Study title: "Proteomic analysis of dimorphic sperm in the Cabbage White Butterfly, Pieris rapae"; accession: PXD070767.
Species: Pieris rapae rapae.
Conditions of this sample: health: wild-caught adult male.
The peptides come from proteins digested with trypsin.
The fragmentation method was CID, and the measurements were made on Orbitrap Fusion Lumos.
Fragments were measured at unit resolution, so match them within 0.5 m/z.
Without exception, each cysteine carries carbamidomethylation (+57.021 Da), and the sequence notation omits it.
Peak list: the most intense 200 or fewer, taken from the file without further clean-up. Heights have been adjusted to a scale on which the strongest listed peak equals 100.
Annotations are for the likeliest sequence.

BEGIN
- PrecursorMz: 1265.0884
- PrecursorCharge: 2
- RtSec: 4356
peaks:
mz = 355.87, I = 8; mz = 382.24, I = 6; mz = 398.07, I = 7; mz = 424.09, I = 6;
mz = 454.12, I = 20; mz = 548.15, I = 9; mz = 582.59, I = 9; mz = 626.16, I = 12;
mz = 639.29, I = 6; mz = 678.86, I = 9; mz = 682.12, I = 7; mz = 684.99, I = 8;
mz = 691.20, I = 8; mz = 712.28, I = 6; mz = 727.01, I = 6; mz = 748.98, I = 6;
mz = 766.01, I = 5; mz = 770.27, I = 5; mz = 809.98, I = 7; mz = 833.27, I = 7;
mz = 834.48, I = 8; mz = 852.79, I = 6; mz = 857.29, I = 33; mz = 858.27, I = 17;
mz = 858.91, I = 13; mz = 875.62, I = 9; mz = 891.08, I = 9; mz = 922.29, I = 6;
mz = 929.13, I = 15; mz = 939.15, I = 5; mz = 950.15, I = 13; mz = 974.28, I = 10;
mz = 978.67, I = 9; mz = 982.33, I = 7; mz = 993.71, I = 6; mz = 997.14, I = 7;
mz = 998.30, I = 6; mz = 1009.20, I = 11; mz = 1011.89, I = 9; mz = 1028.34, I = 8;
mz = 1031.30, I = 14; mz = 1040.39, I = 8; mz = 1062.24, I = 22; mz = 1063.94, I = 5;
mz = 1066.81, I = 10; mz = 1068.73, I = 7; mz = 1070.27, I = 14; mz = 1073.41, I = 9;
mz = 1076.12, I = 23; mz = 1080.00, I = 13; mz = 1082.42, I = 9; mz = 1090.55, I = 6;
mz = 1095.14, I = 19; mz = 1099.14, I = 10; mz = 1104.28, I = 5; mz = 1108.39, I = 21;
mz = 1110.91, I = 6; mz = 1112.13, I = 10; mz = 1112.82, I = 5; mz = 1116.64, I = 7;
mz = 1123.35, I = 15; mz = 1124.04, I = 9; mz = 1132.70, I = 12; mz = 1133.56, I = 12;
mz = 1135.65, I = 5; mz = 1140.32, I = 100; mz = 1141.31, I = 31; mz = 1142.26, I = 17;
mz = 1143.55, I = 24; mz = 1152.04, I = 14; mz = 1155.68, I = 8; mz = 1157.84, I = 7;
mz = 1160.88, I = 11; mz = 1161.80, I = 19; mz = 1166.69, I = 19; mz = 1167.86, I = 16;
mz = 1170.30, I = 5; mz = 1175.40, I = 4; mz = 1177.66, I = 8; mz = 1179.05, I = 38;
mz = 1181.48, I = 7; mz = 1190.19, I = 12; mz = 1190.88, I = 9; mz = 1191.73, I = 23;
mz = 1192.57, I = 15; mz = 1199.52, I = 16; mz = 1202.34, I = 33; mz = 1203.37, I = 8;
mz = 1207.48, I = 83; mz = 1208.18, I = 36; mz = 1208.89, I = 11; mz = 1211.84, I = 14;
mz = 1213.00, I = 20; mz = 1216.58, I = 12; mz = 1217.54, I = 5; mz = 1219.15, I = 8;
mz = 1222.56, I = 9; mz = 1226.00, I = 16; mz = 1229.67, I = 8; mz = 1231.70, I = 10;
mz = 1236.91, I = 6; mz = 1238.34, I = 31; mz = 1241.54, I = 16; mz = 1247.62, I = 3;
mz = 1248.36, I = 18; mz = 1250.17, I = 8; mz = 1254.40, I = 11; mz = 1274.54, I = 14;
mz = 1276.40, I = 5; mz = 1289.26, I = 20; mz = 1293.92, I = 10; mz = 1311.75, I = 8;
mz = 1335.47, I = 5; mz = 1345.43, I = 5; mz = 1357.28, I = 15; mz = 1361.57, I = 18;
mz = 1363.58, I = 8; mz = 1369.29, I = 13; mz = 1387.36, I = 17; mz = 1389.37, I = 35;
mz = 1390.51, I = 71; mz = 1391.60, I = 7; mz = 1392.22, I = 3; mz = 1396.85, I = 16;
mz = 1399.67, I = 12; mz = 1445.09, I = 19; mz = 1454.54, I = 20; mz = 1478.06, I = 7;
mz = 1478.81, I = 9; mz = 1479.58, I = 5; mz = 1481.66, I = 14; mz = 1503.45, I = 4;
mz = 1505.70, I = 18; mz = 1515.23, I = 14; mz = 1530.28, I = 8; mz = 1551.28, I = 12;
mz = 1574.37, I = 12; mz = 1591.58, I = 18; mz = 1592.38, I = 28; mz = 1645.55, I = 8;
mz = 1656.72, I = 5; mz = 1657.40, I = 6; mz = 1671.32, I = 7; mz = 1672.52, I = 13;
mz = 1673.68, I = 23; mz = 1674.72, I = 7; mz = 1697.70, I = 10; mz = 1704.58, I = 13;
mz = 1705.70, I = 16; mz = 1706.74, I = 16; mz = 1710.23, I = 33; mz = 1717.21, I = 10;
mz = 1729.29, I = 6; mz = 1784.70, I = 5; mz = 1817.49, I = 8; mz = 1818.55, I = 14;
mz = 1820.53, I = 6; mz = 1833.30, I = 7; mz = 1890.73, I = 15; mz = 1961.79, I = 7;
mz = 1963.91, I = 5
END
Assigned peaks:
454.12,y4
626.16,y6 +GD
770.27,y8 +SG
857.29,y9 +S
1140.32,y12 +PAD
1390.51,y14 +HL
1591.58,y16 +NS
1704.58,y17 +L
852.79,y17²⁺
1095.14,y21²⁺
1143.55,y22²⁺ +P
1179.05,y23²⁺ +A
1207.48,y24²⁺ +G
712.28,b7
1276.40,b12
1123.35,y12-NH3
1361.57,a13
858.27,y9+i
1141.31,y12+i
1391.60,y14+i
1705.70,y17+i
Ranking:
- DGAPEEIILNSHLPADSSGGDGSYK (very strong, 99%)
Calculated mass: 2528.1667 Da; Precursor error: -1.8 ppm; Intensity explained: 26%; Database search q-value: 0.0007; Source protein: Uncharacterized protein (A0A220K8I7); Residues: 385-409; Order not shown by the fragments: E5-I7, N10-S11, P14-D16, S18-G19, G20-D21, G22-K25